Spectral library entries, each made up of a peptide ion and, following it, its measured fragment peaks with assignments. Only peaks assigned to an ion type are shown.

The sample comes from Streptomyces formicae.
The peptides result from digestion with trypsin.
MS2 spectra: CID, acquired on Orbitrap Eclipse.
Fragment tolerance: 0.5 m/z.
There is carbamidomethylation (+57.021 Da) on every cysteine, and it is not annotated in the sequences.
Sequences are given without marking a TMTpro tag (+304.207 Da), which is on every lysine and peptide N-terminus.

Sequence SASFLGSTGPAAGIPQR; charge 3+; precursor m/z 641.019
```text
400.3 (100) "y3"
761.5 (97) "b14^2+"
676.5 (54) "b12^2+"
704.9 (42) "b13^2+"
570.4 (39) "y5"
809.6 (35) "y8"
866.5 (18) "y9"
405.2 (15) "y8^2+"
513.4 (14) "y4"
434.2 (14) "y9^2+ or b6^2+"
401.2 (10) "y3 13C"
1112.6 (10) "b9"
631.9 (9) "b11-H2O^2+"
697.5 (7) "b4"
571.2 (7) "y5 13C"
605.3 (6) "b10^2+"
1055.6 (5) "b8"
550.3 (4) "b3"
484.3 (4) "y10^2+"
```
Match confidence: confident

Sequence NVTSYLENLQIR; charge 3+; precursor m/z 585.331
```text
669.9 (100) "b9^2+"
491.9 (89) "b6^2+"
772.5 (83) "y6"
416.3 (71) "y3"
790.5 (59) "b11^2+"
869.5 (59) "b5"
643.4 (44) "y5"
556.3 (40) "b7^2+"
288.2 (34) "y2"
706.5 (33) "b4"
773.4 (26) "y6 13C"
529.4 (24) "y4"
885.5 (24) "y7"
613.5 (24) "b8^2+"
870.5 (20) "b5 13C"
755.4 (20) "y6-NH3"
619.4 (18) "b3"
733.9 (18) "b10^2+"
707.4 (17) "b4 13C"
524.8 (17) "y8^2+"
443.2 (16) "y7^2+"
518.4 (15) "b2"
175.1 (13) "y1"
982.6 (12) "b6"
```
Match confidence: confident

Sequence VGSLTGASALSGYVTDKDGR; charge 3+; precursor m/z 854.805
```text
1166.1 (100) "b18^2+"
1080.6 (91) "y19^2+"
661.4 (45) "b4"
390.3 (37) "y4^2+"
1314.8 (37) "y9"
1784.0 (36) "b16"
548.3 (33) "b3"
1161.7 (33) "b10"
1194.7 (31) "b19^2+"
995.6 (30) "y6"
658.1 (28) "y9^2+"
952.0 (28) "y16^2+"
1784.9 (28) "b16 13C"
376.3 (27) "a1"
1052.0 (25) "y18^2+"
890.6 (23) "b7"
901.4 (22) "y15^2+"
1401.7 (22) "y10"
1315.6 (21) "y9 13C"
779.5 (20) "y4"
1257.7 (19) "y8"
404.3 (18) "b1"
1048.5 (16) "b9"
1568.9 (16) "y12-NH3"
978.6 (14) "y6-NH3"
```
Match confidence: confident

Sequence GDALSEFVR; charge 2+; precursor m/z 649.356
```text
821.5 (100) "y7"
477.2 (70) "b2"
640.5 (61) "parent-H2O^2+"
877.5 (52) "b6"
637.3 (39) "y5"
1123.5 (34) "b8"
421.2 (32) "y3"
1024.6 (22) "b7"
661.4 (17) "b4"
548.4 (13) "b3"
```
Match confidence: confident